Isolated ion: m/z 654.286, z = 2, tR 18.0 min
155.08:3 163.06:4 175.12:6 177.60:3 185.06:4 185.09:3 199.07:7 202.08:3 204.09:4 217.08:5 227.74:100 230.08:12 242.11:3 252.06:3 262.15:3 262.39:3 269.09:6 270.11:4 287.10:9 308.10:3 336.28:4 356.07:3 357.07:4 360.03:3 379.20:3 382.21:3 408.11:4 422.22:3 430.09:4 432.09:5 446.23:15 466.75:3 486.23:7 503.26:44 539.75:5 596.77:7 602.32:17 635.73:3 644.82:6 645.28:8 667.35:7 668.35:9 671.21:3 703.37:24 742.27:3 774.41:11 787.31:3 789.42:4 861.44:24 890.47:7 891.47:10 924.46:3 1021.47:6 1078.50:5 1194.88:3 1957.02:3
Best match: DNGC[Carbamidomethyl]SATVGPSSR
Estimated probability: 0.99
Mods: carbamidomethylation on C4
Chemical formula: C49H82N18O22S
Backbone bonds with an ion: 11 of 12
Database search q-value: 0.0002
Order taken from the database: P10-S11
Assigned peaks: 175.12: y1 | 262.15: y2 | 446.23: y4 | 503.26: y5 | 602.32: y6 | 703.37: y7 | 774.41: y8 | 861.44: y9 | 1021.47: y10 | 1078.50: y11 | 539.75: y11²⁺ | 596.77: y12²⁺ | 230.08: b2 | 287.10: b3 | 486.23: y5-NH3 | 422.22: y9-H2O²⁺ | 269.09: b3-H2O | 787.31: b8-H2O | 202.08: a2 | 645.28: precursor-H2O²⁺ | 155.08: int(GP) | 185.09: int(PS) | 242.11: int(GPS)

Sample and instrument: Proteolytic enzyme: trypsin. These are HCD spectra.